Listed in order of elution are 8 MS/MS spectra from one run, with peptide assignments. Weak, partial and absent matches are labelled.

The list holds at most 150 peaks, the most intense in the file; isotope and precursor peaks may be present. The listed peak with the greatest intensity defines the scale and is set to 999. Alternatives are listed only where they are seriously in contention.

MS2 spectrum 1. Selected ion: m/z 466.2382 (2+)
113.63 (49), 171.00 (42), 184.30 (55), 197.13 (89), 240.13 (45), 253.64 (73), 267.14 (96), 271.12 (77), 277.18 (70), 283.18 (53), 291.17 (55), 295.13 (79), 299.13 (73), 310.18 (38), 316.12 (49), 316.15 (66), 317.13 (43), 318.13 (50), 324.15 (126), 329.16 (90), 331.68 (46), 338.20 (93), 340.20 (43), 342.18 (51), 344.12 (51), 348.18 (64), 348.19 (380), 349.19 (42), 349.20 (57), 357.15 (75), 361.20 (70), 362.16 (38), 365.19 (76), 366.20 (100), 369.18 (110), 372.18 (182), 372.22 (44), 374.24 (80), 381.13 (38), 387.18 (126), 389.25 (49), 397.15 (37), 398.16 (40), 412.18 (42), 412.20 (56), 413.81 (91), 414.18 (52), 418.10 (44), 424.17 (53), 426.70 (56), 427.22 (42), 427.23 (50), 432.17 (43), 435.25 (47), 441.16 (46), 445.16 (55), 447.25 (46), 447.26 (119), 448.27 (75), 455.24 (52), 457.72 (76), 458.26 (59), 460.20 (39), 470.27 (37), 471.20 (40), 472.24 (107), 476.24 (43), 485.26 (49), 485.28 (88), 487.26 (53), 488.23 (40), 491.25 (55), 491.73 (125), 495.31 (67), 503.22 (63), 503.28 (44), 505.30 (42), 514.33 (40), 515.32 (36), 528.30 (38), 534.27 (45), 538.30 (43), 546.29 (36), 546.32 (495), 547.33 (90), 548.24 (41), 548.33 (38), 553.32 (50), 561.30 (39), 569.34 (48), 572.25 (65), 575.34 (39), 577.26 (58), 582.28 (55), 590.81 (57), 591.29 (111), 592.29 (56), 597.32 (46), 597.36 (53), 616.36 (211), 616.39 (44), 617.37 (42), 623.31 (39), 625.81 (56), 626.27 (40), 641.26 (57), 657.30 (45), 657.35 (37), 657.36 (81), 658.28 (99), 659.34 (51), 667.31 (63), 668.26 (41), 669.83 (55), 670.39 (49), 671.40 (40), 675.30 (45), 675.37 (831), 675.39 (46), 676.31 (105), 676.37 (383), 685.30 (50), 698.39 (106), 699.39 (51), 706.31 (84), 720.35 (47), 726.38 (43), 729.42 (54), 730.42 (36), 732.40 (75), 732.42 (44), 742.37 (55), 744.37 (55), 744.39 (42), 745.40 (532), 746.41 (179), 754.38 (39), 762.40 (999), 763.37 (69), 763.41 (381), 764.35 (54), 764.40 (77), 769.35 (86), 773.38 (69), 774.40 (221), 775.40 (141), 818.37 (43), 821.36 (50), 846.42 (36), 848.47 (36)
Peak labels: -
Proposed peptide: unidentified

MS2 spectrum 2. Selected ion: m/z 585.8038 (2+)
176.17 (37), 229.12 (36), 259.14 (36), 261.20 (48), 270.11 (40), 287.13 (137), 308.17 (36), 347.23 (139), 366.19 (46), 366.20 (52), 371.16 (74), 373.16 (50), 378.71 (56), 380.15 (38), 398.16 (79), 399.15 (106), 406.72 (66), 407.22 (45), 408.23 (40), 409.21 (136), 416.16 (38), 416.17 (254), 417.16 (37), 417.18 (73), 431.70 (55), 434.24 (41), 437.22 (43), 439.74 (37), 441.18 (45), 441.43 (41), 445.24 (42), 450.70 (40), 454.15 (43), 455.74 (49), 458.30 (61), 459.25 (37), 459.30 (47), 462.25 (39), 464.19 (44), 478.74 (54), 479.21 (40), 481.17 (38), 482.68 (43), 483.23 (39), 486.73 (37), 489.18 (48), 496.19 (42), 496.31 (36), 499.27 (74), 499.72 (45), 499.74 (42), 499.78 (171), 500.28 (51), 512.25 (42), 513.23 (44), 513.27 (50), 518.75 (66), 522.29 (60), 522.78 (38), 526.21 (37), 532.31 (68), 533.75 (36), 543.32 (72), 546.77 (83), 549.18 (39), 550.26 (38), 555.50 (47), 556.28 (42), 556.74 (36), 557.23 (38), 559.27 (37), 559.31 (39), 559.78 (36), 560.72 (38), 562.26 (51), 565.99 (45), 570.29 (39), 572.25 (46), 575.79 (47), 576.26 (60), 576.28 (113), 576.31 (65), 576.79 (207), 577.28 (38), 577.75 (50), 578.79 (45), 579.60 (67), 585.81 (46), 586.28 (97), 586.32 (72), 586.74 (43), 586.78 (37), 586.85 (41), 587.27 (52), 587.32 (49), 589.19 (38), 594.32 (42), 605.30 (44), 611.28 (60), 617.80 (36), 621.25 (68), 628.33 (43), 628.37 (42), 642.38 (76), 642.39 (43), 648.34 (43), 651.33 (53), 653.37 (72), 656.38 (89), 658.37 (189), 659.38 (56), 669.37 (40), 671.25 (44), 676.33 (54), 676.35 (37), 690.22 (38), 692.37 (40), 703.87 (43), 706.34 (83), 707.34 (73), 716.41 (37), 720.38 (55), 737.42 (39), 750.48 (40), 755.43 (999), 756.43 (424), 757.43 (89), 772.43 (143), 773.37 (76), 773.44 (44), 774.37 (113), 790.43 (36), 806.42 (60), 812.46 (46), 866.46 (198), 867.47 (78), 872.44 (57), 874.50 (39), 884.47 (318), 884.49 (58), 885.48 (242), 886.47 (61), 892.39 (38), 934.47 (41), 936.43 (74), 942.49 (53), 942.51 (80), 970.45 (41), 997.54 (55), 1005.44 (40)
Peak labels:
347.23: y3
462.25: y4
658.37: y6
755.43: y7
884.47: y8
287.13: b2
416.17: b3
513.23: b4
737.42: y7-H2O
866.46: y8-H2O
270.11: b2-NH3
398.16: b3-H2O
399.15: b3-NH3
259.14: a2
576.79: parent-H2O^2
522.29: PPVDL internal
417.18: b3 M+1
659.38: y6 M+1
756.43: y7 M+1
757.43: y7 M+2
867.47: y8-H2O M+1
885.48: y8 M+1
Proposed peptide: [Carbamidomethyl]-TQEPPVDLSK - tentative

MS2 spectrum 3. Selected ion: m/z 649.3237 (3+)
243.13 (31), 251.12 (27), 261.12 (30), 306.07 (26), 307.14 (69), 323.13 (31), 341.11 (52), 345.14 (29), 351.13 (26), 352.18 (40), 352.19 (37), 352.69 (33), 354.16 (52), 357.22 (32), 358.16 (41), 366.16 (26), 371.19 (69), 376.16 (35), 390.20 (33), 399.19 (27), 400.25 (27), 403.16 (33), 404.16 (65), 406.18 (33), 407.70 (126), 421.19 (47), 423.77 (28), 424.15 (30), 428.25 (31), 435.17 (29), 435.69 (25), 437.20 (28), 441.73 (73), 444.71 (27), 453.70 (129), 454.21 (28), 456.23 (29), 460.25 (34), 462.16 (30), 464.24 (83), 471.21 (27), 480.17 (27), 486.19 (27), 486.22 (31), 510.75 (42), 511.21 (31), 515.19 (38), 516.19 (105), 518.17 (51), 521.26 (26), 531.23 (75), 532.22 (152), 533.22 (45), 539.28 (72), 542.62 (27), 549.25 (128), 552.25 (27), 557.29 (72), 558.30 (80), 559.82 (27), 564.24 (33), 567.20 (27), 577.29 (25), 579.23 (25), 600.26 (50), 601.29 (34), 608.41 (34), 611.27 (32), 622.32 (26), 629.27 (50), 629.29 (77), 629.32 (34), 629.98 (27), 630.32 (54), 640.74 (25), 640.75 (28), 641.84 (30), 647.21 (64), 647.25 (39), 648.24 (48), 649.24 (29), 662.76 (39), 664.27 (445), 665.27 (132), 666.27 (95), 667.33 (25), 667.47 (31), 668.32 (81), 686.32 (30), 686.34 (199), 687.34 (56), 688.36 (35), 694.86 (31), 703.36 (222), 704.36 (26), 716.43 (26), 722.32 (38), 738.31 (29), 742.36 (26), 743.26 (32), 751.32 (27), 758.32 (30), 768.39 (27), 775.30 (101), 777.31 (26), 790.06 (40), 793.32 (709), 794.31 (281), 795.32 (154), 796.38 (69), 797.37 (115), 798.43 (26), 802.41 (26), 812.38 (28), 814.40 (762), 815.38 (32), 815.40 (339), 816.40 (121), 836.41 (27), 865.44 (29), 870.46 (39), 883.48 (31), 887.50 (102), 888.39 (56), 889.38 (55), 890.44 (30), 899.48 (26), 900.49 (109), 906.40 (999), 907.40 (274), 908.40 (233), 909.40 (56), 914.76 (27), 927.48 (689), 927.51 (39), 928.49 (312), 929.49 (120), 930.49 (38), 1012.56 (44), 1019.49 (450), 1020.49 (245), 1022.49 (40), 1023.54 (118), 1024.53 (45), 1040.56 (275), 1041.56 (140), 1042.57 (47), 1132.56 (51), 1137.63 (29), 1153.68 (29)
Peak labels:
421.19: y3
549.25: y4
664.27: y5
793.32: y6
906.40: y7
453.70: y7^2
1019.49: y8
1132.56: y9
428.25: b3
557.29: b4
686.34: b5
814.40: b6
407.70: b6^2
927.48: b7
464.24: b7^2
1040.56: b8
404.16: y3-NH3
531.23: y4-H2O
532.22: y4-NH3
647.25: y5-NH3
775.30: y6-H2O
888.39: y7-H2O
889.38: y7-NH3
815.38: y13-H2O^2
539.28: b4-H2O
668.32: b5-H2O
796.38: b6-H2O
797.37: b6-NH3
399.19: b6-NH3^2
1023.54: b8-NH3
400.25: a3
1012.56: a8
243.13: LE internal
486.22: LEDQ internal
516.19: EEEQ internal
665.27: y5 M+1
666.27: y5 M+2
687.34: b5 M+1
794.31: y6 M+1
795.32: y6 M+2
815.40: b6 M+1
816.40: b6 M+2
907.40: y7 M+1
908.40: y7 M+2
928.49: b7 M+1
929.49: b7 M+2
930.49: b7 M+3
1020.49: y8 M+1
1041.56: b8 M+1
1042.57: b8 M+2
Proposed peptide: [Carbamidomethyl]-KLEEEQIILEDQNC[Carbamidomethyl]K - leaning; or KLE[Carbamidomethyl]EEQIILEDQNC[Carbamidomethyl]K - doubtful

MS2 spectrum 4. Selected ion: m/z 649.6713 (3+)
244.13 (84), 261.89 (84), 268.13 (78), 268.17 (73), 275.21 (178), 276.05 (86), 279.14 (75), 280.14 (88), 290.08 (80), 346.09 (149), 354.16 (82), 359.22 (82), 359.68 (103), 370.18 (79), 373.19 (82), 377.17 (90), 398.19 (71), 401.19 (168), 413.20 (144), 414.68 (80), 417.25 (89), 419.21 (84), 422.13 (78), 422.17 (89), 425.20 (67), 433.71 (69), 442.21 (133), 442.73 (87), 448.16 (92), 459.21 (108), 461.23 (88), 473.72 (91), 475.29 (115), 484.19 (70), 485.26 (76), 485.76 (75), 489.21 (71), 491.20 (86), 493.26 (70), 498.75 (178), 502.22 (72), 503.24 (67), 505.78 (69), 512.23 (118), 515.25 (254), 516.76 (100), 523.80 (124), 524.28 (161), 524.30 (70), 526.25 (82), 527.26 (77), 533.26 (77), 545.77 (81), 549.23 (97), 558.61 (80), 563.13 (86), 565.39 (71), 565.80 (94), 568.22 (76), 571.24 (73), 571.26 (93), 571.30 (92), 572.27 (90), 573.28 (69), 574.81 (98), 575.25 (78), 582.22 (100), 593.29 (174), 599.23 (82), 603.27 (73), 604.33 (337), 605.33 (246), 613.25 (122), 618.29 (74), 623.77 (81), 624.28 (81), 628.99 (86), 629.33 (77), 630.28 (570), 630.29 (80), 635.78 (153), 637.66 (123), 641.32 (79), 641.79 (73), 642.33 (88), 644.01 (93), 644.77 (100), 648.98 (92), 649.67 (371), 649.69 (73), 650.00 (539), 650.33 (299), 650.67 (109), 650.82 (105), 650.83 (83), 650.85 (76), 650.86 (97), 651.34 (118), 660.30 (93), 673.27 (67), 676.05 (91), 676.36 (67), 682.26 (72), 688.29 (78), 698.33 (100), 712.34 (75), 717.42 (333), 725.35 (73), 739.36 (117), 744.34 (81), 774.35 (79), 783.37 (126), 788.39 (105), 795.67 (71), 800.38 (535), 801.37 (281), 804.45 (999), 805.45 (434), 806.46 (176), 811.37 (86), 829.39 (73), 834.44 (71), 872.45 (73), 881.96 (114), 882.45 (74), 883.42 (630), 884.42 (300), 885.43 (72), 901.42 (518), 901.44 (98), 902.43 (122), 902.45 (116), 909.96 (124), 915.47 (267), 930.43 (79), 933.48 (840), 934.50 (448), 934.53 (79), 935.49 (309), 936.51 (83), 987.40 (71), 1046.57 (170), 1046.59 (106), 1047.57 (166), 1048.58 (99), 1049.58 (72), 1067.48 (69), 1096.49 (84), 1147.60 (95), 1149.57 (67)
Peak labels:
275.21: y2
475.29: y4
604.33: y5
717.42: y6
359.22: y6^2
804.45: y7
933.48: y8
1046.57: y9
523.80: y9^2
515.25: b4
630.28: b5
800.38: b7
901.42: b8
572.27: b10^2
915.47: y8-H2O
565.80: y10-NH3^2
872.45: y16-H2O^2
268.17: b2-NH3
613.25: b5-NH3
725.35: b6-H2O
783.37: b7-NH3
883.42: b8-H2O
442.21: b8-H2O^2
498.75: b9-H2O^2
644.01: parent-NH3^3
649.67: parent^3
346.09: DDD internal
459.21: ESLE internal
524.30: y9^2 M+1
605.33: y5 M+1
650.00: parent^3 M+1
650.33: parent^3 M+2
650.67: parent^3 M+3
805.45: y7 M+1
806.46: y7 M+2
884.42: b8-H2O M+1
885.43: b8-H2O M+2
902.43: b8 M+1
934.50: y8 M+1
1047.57: y9 M+1
1048.58: y9 M+2
1049.58: y9 M+3
Proposed peptide: [Carbamidomethyl]-KVDDDLGTIESLEEAKK - tentative; or KVD[Carbamidomethyl]DDLGTIESLEEAKK - doubtful; or KVDD[Carbamidomethyl]DLGTIESLEEAKK - doubtful

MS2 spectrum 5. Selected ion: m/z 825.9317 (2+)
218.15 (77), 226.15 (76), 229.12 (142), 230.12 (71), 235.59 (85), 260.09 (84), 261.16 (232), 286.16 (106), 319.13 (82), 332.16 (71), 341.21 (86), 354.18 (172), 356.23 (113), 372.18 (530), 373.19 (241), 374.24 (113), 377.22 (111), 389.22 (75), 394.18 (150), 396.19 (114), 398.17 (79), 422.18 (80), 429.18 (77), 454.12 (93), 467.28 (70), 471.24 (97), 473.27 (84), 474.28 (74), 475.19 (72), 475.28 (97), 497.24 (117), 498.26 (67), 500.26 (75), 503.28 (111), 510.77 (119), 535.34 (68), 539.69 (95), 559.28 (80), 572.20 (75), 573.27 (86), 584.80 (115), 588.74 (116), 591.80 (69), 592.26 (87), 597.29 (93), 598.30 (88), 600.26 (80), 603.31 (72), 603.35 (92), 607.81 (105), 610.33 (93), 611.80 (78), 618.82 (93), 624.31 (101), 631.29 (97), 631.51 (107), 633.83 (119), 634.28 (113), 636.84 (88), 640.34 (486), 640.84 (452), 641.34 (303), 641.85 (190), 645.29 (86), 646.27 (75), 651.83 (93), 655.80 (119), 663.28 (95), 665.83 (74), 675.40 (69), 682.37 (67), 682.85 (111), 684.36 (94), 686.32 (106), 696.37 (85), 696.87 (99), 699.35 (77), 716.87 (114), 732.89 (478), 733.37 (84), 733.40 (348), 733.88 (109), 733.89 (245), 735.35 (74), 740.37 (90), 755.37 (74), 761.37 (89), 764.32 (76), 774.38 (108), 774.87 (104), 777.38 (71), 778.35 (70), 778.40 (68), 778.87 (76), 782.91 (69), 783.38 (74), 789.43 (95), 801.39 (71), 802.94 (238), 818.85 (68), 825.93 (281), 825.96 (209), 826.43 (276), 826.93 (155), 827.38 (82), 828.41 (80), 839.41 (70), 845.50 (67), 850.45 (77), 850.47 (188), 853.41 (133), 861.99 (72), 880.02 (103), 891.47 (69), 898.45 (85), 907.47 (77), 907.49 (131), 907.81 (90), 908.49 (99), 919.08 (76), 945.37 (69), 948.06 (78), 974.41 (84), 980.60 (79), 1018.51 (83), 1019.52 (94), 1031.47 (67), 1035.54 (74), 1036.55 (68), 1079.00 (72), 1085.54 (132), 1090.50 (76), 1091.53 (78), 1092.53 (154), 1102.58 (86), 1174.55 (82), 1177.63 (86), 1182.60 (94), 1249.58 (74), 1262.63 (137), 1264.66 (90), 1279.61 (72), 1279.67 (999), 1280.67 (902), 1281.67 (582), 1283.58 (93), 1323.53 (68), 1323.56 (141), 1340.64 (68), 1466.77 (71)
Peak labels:
261.16: y2
374.24: y3
503.28: y4
850.47: y7
907.49: y8
1035.54: y9
1182.60: y10
1279.67: y11
640.34: y11^2
732.89: y13^2
372.18: b4
801.39: b8
356.23: y3-H2O
1018.51: y9-NH3
1262.63: y11-NH3
354.18: b4-H2O
783.38: b8-H2O
825.93: parent^2
373.19: QPF internal
733.40: y13^2 M+1
733.89: y13^2 M+2
826.43: parent^2 M+1
908.49: y8 M+1
1019.52: y9-NH3 M+1
1036.55: y9 M+1
1280.67: y11 M+1
1281.67: y11 M+2
Proposed peptide: SVGQPFQGAYLEINK - confident
Chemical formula: C75H115N19O23
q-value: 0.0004
Protein: Unconventional myosin-Ib (MYO1B, O43795)

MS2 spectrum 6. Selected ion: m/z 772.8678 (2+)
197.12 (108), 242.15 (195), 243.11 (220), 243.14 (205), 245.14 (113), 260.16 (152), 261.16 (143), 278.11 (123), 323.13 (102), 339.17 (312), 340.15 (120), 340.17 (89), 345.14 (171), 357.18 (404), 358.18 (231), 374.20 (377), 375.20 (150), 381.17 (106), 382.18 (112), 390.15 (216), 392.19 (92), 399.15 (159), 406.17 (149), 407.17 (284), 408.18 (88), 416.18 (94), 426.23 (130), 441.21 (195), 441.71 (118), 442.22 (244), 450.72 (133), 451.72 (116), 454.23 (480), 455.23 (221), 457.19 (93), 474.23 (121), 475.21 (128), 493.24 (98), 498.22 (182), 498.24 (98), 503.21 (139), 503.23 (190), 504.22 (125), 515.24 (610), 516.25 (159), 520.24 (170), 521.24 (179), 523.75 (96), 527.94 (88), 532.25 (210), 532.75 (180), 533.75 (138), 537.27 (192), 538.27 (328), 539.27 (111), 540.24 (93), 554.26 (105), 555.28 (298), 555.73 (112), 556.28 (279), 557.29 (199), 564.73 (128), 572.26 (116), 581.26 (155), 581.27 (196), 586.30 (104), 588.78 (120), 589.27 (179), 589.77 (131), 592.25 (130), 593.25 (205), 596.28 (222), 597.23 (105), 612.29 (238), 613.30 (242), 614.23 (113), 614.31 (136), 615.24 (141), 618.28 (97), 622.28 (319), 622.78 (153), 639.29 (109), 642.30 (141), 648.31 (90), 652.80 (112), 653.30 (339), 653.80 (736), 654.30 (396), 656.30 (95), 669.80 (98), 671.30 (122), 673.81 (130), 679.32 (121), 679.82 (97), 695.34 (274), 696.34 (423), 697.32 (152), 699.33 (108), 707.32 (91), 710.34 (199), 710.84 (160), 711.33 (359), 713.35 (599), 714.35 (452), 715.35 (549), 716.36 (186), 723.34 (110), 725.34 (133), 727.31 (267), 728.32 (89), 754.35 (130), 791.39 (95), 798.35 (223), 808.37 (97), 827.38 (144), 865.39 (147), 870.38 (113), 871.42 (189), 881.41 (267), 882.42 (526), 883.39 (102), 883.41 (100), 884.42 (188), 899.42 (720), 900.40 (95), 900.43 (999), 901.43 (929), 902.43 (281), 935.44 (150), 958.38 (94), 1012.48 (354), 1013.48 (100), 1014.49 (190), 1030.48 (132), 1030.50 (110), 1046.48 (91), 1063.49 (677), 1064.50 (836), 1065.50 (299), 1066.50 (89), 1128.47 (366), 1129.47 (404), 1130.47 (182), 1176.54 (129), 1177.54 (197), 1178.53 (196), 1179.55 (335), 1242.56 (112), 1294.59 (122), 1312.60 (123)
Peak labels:
1030.50: y9
515.24: b5
612.29: b6
870.38: b8
1128.47: b10
1312.60: b12
1012.48: y9-H2O
498.22: b5-NH3
723.34: b7-H2O
1294.59: b12-H2O
1013.48: y9-H2O M+1
1129.47: b10 M+1
1130.47: b10 M+2
Proposed peptide: AVTNEPEEEELATL - leaning

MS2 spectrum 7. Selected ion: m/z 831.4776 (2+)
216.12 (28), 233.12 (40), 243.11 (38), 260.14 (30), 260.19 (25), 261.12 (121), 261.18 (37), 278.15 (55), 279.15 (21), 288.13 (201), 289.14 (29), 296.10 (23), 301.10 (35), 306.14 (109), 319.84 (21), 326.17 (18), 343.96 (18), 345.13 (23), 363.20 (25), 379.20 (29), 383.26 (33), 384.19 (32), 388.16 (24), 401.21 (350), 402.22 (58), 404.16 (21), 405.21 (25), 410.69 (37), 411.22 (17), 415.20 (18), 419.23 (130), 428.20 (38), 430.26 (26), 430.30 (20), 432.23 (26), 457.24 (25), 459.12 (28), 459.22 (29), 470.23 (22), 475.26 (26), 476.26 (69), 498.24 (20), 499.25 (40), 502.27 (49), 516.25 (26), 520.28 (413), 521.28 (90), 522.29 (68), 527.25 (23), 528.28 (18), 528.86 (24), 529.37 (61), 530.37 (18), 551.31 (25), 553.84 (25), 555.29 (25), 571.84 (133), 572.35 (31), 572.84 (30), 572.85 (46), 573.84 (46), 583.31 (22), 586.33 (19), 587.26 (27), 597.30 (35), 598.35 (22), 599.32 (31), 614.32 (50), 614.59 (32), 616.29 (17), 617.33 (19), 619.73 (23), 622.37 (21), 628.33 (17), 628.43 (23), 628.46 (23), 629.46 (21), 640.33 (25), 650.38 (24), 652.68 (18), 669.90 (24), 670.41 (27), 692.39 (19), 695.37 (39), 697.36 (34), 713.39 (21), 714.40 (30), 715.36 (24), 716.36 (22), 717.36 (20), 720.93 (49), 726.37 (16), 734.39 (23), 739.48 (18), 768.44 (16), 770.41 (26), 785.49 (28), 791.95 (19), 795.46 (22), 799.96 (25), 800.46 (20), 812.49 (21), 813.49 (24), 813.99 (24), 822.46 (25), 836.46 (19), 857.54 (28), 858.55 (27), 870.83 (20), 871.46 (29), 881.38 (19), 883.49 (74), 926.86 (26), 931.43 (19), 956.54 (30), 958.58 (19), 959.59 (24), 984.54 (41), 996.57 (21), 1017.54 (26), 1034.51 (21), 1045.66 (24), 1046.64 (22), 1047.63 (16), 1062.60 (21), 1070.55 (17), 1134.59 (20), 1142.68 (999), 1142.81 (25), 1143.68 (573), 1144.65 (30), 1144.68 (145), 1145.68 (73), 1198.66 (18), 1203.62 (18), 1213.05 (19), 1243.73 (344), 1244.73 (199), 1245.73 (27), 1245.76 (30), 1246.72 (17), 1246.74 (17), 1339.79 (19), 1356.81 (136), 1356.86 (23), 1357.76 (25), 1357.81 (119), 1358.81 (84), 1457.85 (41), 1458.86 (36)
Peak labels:
260.19: y2
430.30: y4
529.37: y5
628.43: y6
857.54: y8
958.58: y9
1142.68: y11
571.84: y11^2
1243.73: y12
622.37: y12^2
1356.81: y13
1457.85: y14
306.14: b2
419.23: b3
520.28: b4
617.33: b5
1034.51: b9
739.48: y7-NH3
1339.79: y13-NH3
669.90: y13-H2O^2
670.41: y13-NH3^2
720.93: y14-NH3^2
288.13: b2-H2O
401.21: b3-H2O
502.27: b4-H2O
599.32: b5-H2O
278.15: a2
822.46: parent-H2O^2
289.14: b2-H2O M+1
521.28: b4 M+1
530.37: y5 M+1
1143.68: y11 M+1
1144.68: y11 M+2
1145.68: y11 M+3
1244.73: y12 M+1
1245.73: y12 M+2
1246.74: y12 M+3
1357.81: y13 M+1
1358.81: y13 M+2
1458.86: y14 M+1
Proposed peptide: [Carbamidomethyl]-FTITPSTTQVVGILK - fairly confident
Chemical formula: C76H128N18O23
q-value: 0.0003
Protein: F-actin-capping protein subunit alpha-2 (CAPZA2, P47755)

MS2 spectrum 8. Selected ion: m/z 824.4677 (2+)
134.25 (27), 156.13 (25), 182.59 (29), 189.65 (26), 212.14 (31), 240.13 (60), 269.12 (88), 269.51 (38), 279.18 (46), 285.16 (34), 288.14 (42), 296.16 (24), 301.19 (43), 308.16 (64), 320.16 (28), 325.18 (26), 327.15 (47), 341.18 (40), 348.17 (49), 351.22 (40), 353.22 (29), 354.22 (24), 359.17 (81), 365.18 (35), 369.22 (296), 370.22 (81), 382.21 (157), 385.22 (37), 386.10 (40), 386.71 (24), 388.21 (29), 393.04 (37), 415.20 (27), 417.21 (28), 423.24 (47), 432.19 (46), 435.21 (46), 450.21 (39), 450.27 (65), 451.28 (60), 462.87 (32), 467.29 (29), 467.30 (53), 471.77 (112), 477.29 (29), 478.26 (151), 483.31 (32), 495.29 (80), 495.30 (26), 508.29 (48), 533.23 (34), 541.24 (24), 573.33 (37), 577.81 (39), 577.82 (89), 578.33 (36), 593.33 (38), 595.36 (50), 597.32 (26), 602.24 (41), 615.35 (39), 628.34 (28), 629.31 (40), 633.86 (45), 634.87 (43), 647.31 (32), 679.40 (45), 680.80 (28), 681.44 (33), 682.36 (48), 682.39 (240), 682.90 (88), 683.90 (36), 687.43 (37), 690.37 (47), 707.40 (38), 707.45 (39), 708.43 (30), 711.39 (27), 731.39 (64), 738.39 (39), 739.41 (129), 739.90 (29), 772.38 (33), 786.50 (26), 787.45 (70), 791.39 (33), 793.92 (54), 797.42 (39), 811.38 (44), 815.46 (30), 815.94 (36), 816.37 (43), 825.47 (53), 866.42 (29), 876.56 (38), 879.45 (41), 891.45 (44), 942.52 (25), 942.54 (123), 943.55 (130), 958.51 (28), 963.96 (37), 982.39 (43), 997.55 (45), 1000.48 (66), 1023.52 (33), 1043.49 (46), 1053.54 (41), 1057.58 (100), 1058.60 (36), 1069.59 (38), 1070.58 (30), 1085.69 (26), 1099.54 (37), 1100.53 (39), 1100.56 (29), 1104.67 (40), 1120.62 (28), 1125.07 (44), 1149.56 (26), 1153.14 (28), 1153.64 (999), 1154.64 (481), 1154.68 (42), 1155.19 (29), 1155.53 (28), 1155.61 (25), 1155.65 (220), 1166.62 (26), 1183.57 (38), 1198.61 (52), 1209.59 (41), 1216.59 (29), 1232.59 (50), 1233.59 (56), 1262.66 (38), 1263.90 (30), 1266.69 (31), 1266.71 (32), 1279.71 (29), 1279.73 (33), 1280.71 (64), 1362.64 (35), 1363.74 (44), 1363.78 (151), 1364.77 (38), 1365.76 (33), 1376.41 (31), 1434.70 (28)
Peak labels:
369.22: y3
942.54: y8
471.77: y8^2
1153.64: y10
1266.71: y11
633.86: y11^2
1363.78: y12
682.39: y12^2
739.41: y13^2
285.16: b3
382.21: b4
495.29: b5
1053.54: b10
1166.62: b11
1279.73: b12
787.45: y14-NH3^2
365.18: b4-NH3
477.29: b5-H2O
478.26: b5-NH3
1262.66: b12-NH3
354.22: a4
467.30: a5
815.46: parent-H2O^2
815.94: parent-NH3^2
325.18: LNP internal
370.22: y3 M+1
943.55: y8 M+1
1154.64: y10 M+1
Proposed peptide: GLNPLPNPSYLLPPR - confident
Chemical formula: C77H122N20O20
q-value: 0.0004
Protein: Alpha-internexin (INA, Q16352)

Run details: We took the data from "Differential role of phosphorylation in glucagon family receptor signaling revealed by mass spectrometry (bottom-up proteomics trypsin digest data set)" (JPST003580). This one is from Homo sapiens. Sample details: strain: FreeStyle 293-F; material: cells; treatment: glucagon (1-29); dose: 1 µM; time: 10 min. Digestion: trypsin.